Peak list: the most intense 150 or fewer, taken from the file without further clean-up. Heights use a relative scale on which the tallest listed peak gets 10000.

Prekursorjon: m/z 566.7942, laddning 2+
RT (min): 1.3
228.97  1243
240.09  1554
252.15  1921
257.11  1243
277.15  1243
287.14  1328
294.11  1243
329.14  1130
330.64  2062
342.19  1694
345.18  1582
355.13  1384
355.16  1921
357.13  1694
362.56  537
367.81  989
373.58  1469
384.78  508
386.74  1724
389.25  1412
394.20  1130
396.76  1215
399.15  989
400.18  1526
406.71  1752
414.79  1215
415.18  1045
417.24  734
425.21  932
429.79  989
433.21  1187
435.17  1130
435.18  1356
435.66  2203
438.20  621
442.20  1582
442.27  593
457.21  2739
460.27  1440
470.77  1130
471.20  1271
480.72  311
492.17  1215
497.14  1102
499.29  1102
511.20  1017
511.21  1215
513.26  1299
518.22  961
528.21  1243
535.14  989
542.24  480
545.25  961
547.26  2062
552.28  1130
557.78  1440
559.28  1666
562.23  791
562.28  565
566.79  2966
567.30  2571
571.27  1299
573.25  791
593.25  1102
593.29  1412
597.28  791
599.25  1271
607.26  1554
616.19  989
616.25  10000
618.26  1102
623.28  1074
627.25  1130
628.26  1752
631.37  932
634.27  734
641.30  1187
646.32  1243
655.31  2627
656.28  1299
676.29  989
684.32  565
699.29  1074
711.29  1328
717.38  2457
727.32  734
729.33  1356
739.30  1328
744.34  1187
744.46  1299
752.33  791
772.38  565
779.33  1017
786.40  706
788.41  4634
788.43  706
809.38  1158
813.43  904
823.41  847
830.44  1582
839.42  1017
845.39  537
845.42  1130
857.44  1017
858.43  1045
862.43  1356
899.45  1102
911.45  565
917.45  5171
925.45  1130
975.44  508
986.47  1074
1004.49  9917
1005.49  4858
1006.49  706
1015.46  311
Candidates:
- KSEAEQAIEK	0.99
Modified residues: none
Precursor mass error: -2.9 ppm
Explained intensity: 30%
Bonds covered: 9 of 9
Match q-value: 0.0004
Residues whose order the peaks leave open: none
Peak annotations: 329.14 [AEQ internal] | 345.18 [b3] | 400.18 [AEQA internal] | 442.27 [y4-H2O] | 460.27 [y4] | 545.25 [b5] | 566.79 [precursor++] | 567.30 [precursor++ iso1] | 655.31 [b6-H2O] | 656.28 [b6-NH3] | 717.38 [y6] | 727.32 [b7-NH3] | 744.34 [b7] | 788.41 [y7] | 839.42 [b8-H2O] | 857.44 [b8] | 899.45 [y8-H2O] | 917.45 [y8] | 986.47 [b9] | 1004.49 [y9] | 1005.49 [y9 iso1] | 1006.49 [y9 iso2]

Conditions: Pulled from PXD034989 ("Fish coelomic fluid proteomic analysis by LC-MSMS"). The enzyme used for digestion was trypsin. The instrument in this experiment was timsTOF Pro.